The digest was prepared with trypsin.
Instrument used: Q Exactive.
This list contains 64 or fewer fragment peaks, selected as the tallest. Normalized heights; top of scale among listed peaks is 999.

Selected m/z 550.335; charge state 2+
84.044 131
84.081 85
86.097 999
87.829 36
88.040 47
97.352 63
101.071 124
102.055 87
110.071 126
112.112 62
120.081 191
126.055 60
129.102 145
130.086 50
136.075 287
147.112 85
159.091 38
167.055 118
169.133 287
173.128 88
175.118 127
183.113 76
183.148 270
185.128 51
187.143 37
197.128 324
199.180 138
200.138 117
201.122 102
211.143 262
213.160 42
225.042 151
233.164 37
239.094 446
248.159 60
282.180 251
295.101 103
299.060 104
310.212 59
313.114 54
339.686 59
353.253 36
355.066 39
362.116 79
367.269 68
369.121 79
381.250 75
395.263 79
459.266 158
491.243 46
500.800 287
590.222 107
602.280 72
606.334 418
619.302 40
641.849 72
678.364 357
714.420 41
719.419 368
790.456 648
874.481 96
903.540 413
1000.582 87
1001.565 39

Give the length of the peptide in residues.
10 residues.

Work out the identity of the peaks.
ion	m/z
y1	175.118
y4	459.266
y5	606.334
y6	719.419
y7	790.456
y8	903.540
y9++	500.800
b2	197.128
b3	310.212
b4	381.250
a2	169.133
a4	353.253
internal PL-CO	183.148
internal LA	185.128
internal PL	211.143
internal PLA	282.180
internal PLAL	395.263
imm(L/I)	86.097
imm(F)	120.081

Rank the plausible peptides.
VPLALFGLNR
Estimated probability: 99%
Could also be: none

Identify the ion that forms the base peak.
The ion at m/z 86.097 is imm(L/I), corresponding to the immonium ion of leucine or isoleucine.

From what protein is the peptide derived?
Xaa-Pro dipeptidase (A0A8C0LZG1), residues 238 to 247; the same sequence is also encoded elsewhere (other genes: 3).

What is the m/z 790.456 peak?
That peak, m/z 790.456, is y7: the last 7 residues (ALFGLNR), charge 1+.

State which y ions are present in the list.
y1, y4, y5, y6, y7, y8 and y9.